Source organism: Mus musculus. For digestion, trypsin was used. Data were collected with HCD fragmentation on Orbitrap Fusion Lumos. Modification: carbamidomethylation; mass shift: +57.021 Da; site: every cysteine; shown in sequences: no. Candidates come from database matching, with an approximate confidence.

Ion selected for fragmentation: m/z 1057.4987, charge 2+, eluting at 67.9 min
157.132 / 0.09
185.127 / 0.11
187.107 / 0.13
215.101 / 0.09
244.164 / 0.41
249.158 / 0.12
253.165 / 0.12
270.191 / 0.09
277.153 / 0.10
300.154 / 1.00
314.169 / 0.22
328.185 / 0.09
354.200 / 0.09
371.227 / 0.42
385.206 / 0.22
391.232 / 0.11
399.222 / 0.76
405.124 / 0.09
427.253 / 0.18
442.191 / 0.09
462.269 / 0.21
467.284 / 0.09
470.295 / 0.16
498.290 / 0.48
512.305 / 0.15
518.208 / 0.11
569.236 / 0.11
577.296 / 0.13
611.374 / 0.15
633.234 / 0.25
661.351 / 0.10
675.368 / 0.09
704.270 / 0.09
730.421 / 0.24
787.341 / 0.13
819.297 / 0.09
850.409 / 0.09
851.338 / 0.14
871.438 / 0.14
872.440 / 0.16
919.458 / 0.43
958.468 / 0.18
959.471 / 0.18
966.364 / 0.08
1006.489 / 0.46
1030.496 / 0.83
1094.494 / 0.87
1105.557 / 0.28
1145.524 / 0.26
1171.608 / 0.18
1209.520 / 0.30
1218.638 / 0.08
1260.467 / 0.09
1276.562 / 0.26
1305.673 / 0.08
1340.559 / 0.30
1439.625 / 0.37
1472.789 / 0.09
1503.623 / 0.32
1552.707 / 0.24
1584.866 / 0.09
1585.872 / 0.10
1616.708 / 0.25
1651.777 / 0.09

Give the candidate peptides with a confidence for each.
ALDVVLYMDPM[+15.9949]CLDAFPK
Posterior probability: 0.95

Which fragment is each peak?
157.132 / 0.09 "a2"
185.127 / 0.11 "b2"
187.107 / 0.13 "n/a"
215.101 / 0.09 "n/a"
244.164 / 0.41 "y2"
249.158 / 0.12 "n/a"
253.165 / 0.12 "n/a"
270.191 / 0.09 "n/a"
277.153 / 0.10 "n/a"
300.154 / 1.00 "b3"
314.169 / 0.22 "int. DVV"
328.185 / 0.09 "int. LDV"
354.200 / 0.09 "n/a"
371.227 / 0.42 "a4"
385.206 / 0.22 "n/a"
391.232 / 0.11 "y3"
399.222 / 0.76 "b4"
405.124 / 0.09 "int. PM[+15.9949]C"
427.253 / 0.18 "int. LDVV"
442.191 / 0.09 "n/a"
462.269 / 0.21 "y4"
467.284 / 0.09 "n/a"
470.295 / 0.16 "a5"
498.290 / 0.48 "b5"
512.305 / 0.15 "n/a"
518.208 / 0.11 "int. PM[+15.9949]CL"
569.236 / 0.11 "n/a"
577.296 / 0.13 "y5"
611.374 / 0.15 "b6"
633.234 / 0.25 "int. PM[+15.9949]CLD"
661.351 / 0.10 "n/a"
675.368 / 0.09 "n/a"
704.270 / 0.09 "int. PM[+15.9949]CLDA"
730.421 / 0.24 "n/a"
787.341 / 0.13 "n/a"
819.297 / 0.09 "n/a"
850.409 / 0.09 "y7"
851.338 / 0.14 "n/a"
871.438 / 0.14 "n/a"
872.440 / 0.16 "n/a"
919.458 / 0.43 "n/a"
958.468 / 0.18 "n/a"
959.471 / 0.18 "n/a"
966.364 / 0.08 "n/a"
1006.489 / 0.46 "n/a"
1030.496 / 0.83 "y9-CH4SO"
1094.494 / 0.87 "y9"
1105.557 / 0.28 "n/a"
1145.524 / 0.26 "y10-CH4SO"
1171.608 / 0.18 "n/a"
1209.520 / 0.30 "y10"
1218.638 / 0.08 "n/a"
1260.467 / 0.09 "n/a"
1276.562 / 0.26 "y11-CH4SO"
1305.673 / 0.08 "n/a"
1340.559 / 0.30 "y11"
1439.625 / 0.37 "y12-CH4SO"
1472.789 / 0.09 "n/a"
1503.623 / 0.32 "y12"
1552.707 / 0.24 "y13-CH4SO"
1584.866 / 0.09 "n/a"
1585.872 / 0.10 "n/a"
1616.708 / 0.25 "y13"
1651.777 / 0.09 "y14-CH4SO"